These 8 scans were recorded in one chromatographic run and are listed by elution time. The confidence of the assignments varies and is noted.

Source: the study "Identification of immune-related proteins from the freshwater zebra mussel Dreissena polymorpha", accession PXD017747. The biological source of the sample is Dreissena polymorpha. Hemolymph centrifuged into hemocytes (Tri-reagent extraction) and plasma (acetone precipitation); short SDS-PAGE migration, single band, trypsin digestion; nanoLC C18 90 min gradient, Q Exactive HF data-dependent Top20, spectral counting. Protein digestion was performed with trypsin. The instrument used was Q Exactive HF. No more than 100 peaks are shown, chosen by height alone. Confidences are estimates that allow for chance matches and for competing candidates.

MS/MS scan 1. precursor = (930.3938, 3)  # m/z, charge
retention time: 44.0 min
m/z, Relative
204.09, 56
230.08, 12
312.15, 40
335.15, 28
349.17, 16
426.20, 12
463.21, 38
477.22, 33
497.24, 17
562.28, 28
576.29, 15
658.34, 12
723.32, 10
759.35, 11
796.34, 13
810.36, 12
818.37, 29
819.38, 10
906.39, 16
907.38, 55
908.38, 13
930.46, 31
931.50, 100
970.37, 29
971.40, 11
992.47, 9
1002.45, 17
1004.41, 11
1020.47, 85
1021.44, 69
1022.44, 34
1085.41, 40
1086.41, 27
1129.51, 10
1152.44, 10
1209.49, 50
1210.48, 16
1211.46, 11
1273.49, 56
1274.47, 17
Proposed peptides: {"TTC[Carbamidomethyl]GTKEEIPVDNAGMD[Methyl]C[Carbamidomethyl]SM[Oxidation]VQC[Carbamidomethyl]R": "very low, 20%", "TTC[Carbamidomethyl]GTKEEIPVDNAGMDC[Carbamidomethyl]SM[Oxidation]VQC[Carbamidomethyl]R[Methyl]": "very low, 20%"}
Fragment ions (first sequence): 230.08 internal DN; 312.15 internal PVD; 335.15 y2; 426.20 internal PVDN; 463.21 y3; 497.24 internal PVDNA; 562.28 y4; 723.32 b13(2+); 796.34 y6; 907.38 b8; 908.38 b8 isotope; 992.47 a9; 1002.45 b9-H2O; 1020.47 b9; 1085.41 y8; 1086.41 y8 isotope; 1273.49 y10

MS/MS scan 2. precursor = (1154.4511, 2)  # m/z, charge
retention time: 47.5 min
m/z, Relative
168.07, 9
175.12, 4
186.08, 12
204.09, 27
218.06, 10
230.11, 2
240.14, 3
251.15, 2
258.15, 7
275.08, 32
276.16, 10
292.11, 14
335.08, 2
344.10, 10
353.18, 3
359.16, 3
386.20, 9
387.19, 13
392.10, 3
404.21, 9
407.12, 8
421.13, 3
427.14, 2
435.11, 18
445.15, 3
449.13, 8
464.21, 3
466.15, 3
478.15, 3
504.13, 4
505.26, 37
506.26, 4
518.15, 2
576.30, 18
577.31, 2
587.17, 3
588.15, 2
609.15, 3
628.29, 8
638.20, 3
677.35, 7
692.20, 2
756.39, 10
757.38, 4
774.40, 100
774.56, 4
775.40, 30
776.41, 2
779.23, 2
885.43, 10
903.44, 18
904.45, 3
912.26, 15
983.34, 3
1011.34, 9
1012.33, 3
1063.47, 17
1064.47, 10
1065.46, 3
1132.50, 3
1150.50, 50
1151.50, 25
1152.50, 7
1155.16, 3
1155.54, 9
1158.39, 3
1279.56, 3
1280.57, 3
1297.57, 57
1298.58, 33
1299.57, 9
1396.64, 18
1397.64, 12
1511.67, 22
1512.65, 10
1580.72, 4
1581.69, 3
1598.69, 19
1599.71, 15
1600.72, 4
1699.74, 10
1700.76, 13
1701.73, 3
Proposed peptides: {"C[Carbamidomethyl]GGC[Carbamidomethyl]C[Propionamide]TSDVFSC[Carbamidomethyl]EPTATQEK": "fairly high, 90%"}
From protein: Platelet-derived growth factor (PDGF) family profile domain-containing protein (DPMN_116218, A0A9D4QTC7); Position in protein: 110-129; Protein's organism: Dreissena polymorpha
Fragment ions: 218.06 b2; 230.11 internal TQ; 258.15 y2-H2O; 275.08 b3; 276.16 y2; 335.08 internal C[Carbamidomethyl]C[Propionamide]; 359.16 internal TQE; 386.20 y3-H2O; 387.19 y3-NH3; 392.10 internal GC[Carbamidomethyl]C[Propionamide]; 404.21 y3; 407.12 a4; 435.11 b4; 449.13 internal GGC[Carbamidomethyl]C[Propionamide]; 505.26 y4; 506.26 y4 isotope; 576.30 y5; 577.31 y5 isotope; 609.15 b5; 677.35 y6; 692.20 b6-H2O; 756.39 y7-H2O; 757.38 y7-NH3; 774.40 y7; 775.40 y7 isotope; 776.41 y7 2nd isotope; 779.23 b7-H2O; 885.43 y8-H2O; 903.44 y8; 904.45 y8 isotope; 912.26 b8; 983.34 a9; 1011.34 b9; 1063.47 y9; 1064.47 y9 isotope; 1132.50 y10-H2O; 1150.50 y10; 1151.50 y10 isotope; 1152.50 y10 2nd isotope; 1158.39 b10; 1279.56 y11-H2O; 1280.57 y11-H2O isotope; 1297.57 y11; 1298.58 y11 isotope; 1396.64 y12; 1397.64 y12 isotope; 1511.67 y13; 1598.69 y14; 1699.74 y15

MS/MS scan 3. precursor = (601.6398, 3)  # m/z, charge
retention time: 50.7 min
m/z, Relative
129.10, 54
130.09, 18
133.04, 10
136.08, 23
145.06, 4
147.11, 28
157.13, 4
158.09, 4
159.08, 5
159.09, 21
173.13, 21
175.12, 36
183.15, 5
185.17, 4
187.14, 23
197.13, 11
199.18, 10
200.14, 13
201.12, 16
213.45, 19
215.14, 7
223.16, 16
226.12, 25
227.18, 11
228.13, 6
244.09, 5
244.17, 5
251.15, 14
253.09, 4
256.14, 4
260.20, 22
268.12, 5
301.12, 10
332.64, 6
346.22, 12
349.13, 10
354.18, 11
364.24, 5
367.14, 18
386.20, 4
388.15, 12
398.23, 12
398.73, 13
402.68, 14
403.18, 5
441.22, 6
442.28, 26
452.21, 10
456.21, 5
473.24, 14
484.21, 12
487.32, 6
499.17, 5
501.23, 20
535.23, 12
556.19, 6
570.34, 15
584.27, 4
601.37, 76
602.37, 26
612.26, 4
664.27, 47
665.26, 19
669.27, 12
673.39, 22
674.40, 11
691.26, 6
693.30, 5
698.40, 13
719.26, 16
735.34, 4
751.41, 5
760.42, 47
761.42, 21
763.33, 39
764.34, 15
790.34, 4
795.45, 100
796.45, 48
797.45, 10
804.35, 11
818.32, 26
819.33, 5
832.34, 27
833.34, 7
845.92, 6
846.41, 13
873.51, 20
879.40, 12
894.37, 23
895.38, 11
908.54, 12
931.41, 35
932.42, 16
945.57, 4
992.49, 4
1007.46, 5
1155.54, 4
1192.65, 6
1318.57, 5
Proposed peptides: {"HLIPWYLSVHDHER via the M+1 peak": "medium, 65%"}
Fragment ions: 136.08 immonium Y; 158.09 y1-NH3; 159.09 immonium W; 175.12 y1; 223.16 a2; 251.15 b2; 346.22 b3-H2O; 364.24 b3; 441.22 y3; 693.30 y5; 879.40 y7; 992.49 y8; 1155.54 y9

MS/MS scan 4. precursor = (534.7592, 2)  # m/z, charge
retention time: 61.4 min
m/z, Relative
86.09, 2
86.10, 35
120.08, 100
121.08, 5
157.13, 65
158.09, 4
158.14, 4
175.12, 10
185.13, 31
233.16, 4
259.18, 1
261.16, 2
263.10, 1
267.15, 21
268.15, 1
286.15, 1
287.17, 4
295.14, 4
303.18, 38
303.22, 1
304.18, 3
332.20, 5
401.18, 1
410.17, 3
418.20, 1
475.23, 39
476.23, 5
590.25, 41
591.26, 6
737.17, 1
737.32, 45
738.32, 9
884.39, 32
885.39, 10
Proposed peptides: {"ALFFDGDGAR": "medium, 75%"}
Fragment ions: 86.10 immonium L/I; 120.08 immonium F; 121.08 immonium F isotope; 157.13 a2; 158.09 y1-NH3; 158.14 a2 isotope; 175.12 y1; 185.13 b2; 233.16 internal LF-CO; 261.16 internal LF; 263.10 internal FD; 267.15 internal FF-CO; 286.15 y3-NH3; 295.14 internal FF; 303.18 y3; 304.18 y3 isotope; 332.20 b3; 401.18 y4-NH3; 410.17 internal FFD; 418.20 y4; 475.23 y5; 476.23 y5 isotope; 590.25 y6; 591.26 y6 isotope; 737.32 y7; 738.32 y7 isotope; 884.39 y8; 885.39 y8 isotope

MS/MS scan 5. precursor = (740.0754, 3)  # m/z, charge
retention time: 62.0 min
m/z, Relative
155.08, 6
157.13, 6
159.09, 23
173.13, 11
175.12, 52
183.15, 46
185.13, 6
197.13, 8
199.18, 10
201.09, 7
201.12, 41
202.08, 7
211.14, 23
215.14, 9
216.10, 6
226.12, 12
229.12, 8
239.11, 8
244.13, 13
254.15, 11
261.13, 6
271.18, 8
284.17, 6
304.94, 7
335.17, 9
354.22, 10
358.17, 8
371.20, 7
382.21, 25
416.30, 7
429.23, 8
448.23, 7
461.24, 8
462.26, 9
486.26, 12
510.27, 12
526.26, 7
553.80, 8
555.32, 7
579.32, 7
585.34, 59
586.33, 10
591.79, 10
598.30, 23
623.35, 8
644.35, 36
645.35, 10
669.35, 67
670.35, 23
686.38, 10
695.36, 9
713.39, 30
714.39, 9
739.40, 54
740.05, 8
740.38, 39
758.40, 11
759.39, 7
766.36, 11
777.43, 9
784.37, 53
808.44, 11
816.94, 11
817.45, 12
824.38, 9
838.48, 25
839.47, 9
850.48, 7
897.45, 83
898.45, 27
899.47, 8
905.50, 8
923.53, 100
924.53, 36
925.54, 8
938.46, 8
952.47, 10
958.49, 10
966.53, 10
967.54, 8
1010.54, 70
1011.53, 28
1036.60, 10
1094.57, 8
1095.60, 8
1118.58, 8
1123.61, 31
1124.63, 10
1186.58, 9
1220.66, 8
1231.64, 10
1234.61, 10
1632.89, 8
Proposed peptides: {"KNSGVVPGVQQLILDAHNTAR via the M+1 peak": "high, 98%"}
From protein: SCP domain-containing protein (DPMN_043134, A0A9D4D3B7); Position in protein: 67-87; Protein's organism: Dreissena polymorpha
Fragment ions: 155.08 internal PG; 175.12 y1; 197.13 internal VP; 201.12 internal LD-CO; 202.08 internal NS; 216.10 internal NT; 226.12 b2-NH3; 229.12 internal LD; 244.13 internal SGV; 254.15 internal VPG; 284.17 b6-H2O(2+); 335.17 y6(2+); 358.17 internal NSGV; 382.21 internal PGVQ; 461.24 y4; 486.26 b5; 510.27 internal PGVQQ; 553.80 y10-NH3(2+); 585.34 b6; 598.30 y5; 623.35 internal PGVQQL; 669.35 y6; 670.35 y6 isotope; 766.36 y7-H2O; 784.37 y7; 808.44 y15-NH3(2+); 816.94 y15(2+); 817.45 y15(2+) isotope; 838.48 b9; 897.45 y8; 898.45 y8 isotope; 966.53 b10; 967.54 b10 isotope; 1010.54 y9; 1123.61 y10; 1632.89 y15

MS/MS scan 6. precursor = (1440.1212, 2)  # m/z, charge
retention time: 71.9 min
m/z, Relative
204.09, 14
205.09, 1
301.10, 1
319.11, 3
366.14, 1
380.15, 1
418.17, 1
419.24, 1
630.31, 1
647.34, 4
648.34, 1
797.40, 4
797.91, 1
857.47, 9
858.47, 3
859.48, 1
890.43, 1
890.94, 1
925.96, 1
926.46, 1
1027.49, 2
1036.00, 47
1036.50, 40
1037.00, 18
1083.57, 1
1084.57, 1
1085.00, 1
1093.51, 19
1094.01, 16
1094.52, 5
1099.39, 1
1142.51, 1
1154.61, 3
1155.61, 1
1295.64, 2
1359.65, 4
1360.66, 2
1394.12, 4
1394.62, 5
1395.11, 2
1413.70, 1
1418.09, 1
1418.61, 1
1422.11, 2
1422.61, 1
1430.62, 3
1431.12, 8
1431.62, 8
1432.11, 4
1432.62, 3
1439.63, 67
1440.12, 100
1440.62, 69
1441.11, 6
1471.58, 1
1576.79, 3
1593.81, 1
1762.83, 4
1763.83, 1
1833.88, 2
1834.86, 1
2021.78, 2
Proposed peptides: {"GTC[Carbamidomethyl]VC[Carbamidomethyl]DDGYAGEYC[Carbamidomethyl]VASRPLPMMLR via the M+1 peak": "fairly high, 90%"}
Fragment ions: 301.10 b3-H2O; 319.11 b3; 418.17 b4; 419.24 y3; 630.31 y5-NH3; 647.34 y5; 648.34 y5 isotope; 797.40 y13(2+); 797.91 y13(2+) isotope; 857.47 y7; 858.47 y7 isotope; 859.48 y7 2nd isotope; 890.43 y15(2+); 925.96 y16(2+); 926.46 y16(2+) isotope; 1027.49 y18-NH3(2+); 1036.00 y18(2+); 1036.50 y18(2+) isotope; 1037.00 y18(2+) 2nd isotope; 1083.57 y9-NH3; 1085.00 y19-NH3(2+); 1093.51 y19(2+); 1094.01 y19(2+) isotope; 1094.52 y19(2+) 2nd isotope; 1099.39 b10; 1142.51 y20-NH3(2+); 1154.61 y10-NH3; 1155.61 y10-NH3 isotope; 1413.70 y12-NH3; 1430.62 precursor-H2O(2+); 1431.12 precursor-NH3(2+); 1431.62 precursor-NH3(2+) isotope; 1432.11 precursor-NH3(2+) 2nd isotope; 1432.62 precursor-NH3(2+) 3rd isotope; 1439.63 precursor(2+); 1440.12 precursor(2+) isotope; 1440.62 precursor(2+) 2nd isotope; 1576.79 y13-NH3; 1593.81 y13; 1762.83 y15-NH3; 1763.83 y15-NH3 isotope; 1833.88 y16-NH3; 2021.78 b18

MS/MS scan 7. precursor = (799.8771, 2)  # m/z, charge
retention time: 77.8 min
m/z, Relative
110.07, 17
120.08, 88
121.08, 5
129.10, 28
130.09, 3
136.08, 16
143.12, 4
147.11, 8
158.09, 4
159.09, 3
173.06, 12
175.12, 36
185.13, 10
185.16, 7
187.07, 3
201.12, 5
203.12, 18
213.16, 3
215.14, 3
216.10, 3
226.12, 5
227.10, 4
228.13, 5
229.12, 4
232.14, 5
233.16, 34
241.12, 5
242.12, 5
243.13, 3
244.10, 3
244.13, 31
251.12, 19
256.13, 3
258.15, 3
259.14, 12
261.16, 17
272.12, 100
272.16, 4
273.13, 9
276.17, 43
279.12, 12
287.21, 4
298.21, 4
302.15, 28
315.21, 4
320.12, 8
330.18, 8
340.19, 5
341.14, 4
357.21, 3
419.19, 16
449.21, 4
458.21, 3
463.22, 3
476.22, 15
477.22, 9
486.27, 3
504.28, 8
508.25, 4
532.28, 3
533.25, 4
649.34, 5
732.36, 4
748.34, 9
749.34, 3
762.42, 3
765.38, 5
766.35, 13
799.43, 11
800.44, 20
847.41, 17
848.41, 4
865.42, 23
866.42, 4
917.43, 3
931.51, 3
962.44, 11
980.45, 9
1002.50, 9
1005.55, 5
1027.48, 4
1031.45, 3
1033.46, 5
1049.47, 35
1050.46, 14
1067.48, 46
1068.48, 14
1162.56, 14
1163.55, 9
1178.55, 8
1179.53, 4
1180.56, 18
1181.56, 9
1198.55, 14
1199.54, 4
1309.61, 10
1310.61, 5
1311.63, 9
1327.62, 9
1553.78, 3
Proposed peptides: {"DGVFLSDVNTGW[Dioxidation]TR": "fairly high, 90%"}
Fragment ions: 120.08 immonium F; 121.08 immonium F isotope; 158.09 y1-NH3; 159.09 immonium W; 173.06 b2; 175.12 y1; 201.12 internal LS; 216.10 internal NT; 233.16 internal FL-CO; 244.13 a3; 259.14 y2-NH3; 261.16 internal FL; 272.12 b3; 273.13 b3 isotope; 276.17 y2; 320.12 internal W[Dioxidation]T; 419.19 b4; 463.22 internal FLSD; 476.22 y3-H2O; 504.28 a5; 532.28 b5; 533.25 y4-H2O; 748.34 y6-H2O; 749.34 y6-H2O isotope; 766.35 y6; 847.41 y7-H2O; 848.41 y7-H2O isotope; 865.42 y7; 866.42 y7 isotope; 962.44 y8-H2O; 980.45 y8; 1049.47 y9-H2O; 1050.46 y9-H2O isotope; 1067.48 y9; 1068.48 y9 isotope; 1180.56 y10; 1181.56 y10 isotope; 1309.61 y11-H2O; 1310.61 y11-H2O isotope; 1327.62 y11

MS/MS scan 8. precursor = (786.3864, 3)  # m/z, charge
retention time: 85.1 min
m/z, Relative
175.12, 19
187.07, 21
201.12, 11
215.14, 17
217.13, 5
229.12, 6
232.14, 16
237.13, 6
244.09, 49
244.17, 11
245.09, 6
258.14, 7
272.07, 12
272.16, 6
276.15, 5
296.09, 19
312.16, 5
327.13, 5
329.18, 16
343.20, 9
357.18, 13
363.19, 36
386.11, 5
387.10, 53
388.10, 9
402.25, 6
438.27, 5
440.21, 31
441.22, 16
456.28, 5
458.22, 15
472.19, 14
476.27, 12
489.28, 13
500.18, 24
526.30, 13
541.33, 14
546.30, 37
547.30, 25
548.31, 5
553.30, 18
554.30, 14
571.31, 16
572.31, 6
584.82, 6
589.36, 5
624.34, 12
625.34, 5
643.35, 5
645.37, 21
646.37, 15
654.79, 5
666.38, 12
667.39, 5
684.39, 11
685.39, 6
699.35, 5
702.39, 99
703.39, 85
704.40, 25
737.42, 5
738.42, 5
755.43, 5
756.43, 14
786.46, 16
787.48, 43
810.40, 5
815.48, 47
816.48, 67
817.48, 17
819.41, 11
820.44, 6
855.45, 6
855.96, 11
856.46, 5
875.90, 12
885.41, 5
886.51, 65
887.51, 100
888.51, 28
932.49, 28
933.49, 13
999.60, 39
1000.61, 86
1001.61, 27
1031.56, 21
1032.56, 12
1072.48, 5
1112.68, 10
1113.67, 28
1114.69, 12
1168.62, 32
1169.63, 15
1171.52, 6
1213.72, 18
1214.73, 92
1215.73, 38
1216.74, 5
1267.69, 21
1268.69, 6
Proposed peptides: unassigned